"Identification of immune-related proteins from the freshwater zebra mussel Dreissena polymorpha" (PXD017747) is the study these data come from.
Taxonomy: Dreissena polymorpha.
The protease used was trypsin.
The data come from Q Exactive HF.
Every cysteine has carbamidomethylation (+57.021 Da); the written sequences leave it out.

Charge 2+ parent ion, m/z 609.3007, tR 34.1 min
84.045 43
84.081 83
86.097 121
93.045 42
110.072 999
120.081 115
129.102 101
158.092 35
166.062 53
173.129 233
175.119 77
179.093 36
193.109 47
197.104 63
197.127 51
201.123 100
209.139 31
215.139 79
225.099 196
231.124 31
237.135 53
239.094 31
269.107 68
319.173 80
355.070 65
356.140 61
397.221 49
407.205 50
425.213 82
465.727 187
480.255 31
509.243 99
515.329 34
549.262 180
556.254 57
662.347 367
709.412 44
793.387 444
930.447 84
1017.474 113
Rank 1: SLSHMLTESGR - firm, 99%
Backbone bonds with an ion: 7 of 10
Source protein: Uncharacterized protein (DPMN_135829, A0A9D4JC29)
Location: 108-118
Organism: Dreissena polymorpha
Neutral mass: 1216.587 Da
Stretches of unproven order: S1-L2, T7-E8, S9-G10
Peaks accounted for:
* 175.119 = y1 +R
* 319.173 = y3 +SG
* 549.262 = y5 +TE
* 662.347 = y6 +L
* 793.387 = y7 +M
* 930.447 = y8 +H
* 465.727 = y8²⁺
* 1017.474 = y9 +S
* 509.243 = y9²⁺
* 201.123 = b2 +SL
* 425.213 = b4 +SH
* 556.254 = b5 +M
* 158.092 = y1-NH3
* 407.205 = b4-H2O
* 173.129 = a2
* 397.221 = a4
* 197.104 = internal SH-CO
* 197.127 = internal LT-H2O
* 215.139 = internal LT
* 225.099 = internal SH
* 269.107 = internal HM
* 356.140 = internal SHM
* 84.045 = imm E-H2O
* 86.097 = imm L/I
* 110.072 = imm H